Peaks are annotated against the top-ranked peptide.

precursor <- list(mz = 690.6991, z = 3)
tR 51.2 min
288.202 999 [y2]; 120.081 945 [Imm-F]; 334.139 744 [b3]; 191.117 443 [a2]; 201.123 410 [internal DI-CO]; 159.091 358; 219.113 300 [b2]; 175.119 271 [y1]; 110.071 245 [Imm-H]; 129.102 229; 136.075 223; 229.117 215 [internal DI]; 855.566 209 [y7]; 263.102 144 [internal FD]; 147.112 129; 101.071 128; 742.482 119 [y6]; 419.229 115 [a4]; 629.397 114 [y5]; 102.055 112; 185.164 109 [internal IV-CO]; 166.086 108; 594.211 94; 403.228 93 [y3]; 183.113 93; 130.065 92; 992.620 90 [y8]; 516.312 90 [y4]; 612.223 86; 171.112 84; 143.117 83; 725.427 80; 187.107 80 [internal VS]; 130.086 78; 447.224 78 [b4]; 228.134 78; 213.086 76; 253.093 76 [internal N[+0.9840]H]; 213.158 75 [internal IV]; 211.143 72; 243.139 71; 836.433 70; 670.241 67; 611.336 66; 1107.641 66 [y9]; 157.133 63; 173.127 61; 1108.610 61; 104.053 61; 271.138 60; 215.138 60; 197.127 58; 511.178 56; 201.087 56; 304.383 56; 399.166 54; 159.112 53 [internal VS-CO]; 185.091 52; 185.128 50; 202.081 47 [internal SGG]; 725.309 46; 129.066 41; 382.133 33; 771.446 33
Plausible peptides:
* AFDIVSGGTDN[+0.9840]HLLLIDLR - 95%
Modifications: deamidation on N11
Formula: C92H148N24O30
Error: -1.9 ppm
Share of listed intensity explained: 64%
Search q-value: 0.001
Order not shown by the fragments: A1-F2, V5-D10

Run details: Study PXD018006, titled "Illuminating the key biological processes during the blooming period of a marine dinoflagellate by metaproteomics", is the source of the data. Species: Prorocentrum donghaiense. Experimental condition: material: cells (field phytoplankton); setting: coastal sea, dinoflagellate bloom area; extract: tryptic peptides, high-pH reversed-phase fraction. Peptides were produced with trypsin as the protease. Instrument = Q Exactive HF; fragmentation = HCD.